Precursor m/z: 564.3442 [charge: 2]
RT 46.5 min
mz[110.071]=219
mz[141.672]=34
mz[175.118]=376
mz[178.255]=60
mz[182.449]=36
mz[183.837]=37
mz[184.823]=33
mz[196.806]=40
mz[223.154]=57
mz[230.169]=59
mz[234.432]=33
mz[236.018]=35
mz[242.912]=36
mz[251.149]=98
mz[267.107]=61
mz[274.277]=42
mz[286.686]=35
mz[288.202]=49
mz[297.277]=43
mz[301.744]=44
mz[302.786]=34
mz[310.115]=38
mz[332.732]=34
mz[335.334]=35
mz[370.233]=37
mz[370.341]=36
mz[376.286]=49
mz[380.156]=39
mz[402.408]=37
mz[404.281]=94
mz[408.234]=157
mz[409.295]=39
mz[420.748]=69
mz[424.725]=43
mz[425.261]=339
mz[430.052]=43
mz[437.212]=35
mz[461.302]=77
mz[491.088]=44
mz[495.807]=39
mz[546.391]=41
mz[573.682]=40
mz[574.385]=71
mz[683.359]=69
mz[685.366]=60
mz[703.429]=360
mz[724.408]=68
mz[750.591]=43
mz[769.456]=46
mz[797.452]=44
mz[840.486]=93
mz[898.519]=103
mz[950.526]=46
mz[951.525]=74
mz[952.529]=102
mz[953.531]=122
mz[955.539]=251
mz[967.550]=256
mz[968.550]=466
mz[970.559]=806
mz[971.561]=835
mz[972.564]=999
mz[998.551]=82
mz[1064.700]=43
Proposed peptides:
* [+304.2071]-VGLEHLR (0.98)
Modified residues: a TMTpro tag on the N-terminus | Chemical formula: C44[13C]7H87N13[15N]2O13 | Error: -4.0 ppm | Bond coverage: 6 of 6 | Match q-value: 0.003 | Species: Homo sapiens
Interpreted peaks:
* 110.071 = imm H
* 175.118 = y1+
* 288.202 = y2+
* 376.286 = a1+
* 404.281 = b1+
* 408.234 = y3-NH3+
* 420.748 = b5++
* 425.261 = y3+
* 437.212 = internal GLEH
* 461.302 = b2+
* 546.391 = a3+
* 574.385 = b3+
* 703.429 = b4+
* 724.408 = y6+
* 840.486 = b5+

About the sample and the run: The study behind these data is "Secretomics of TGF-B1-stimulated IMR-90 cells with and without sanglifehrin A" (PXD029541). Origin (species): Homo sapiens. Experimental condition: strain: IMR-90; material: lung fibroblast culture supernatant (secretome); method: TMT multiplexed, Orbitrap Fusion Lumos; extract: tryptic peptides. Digestion was done with trypsin.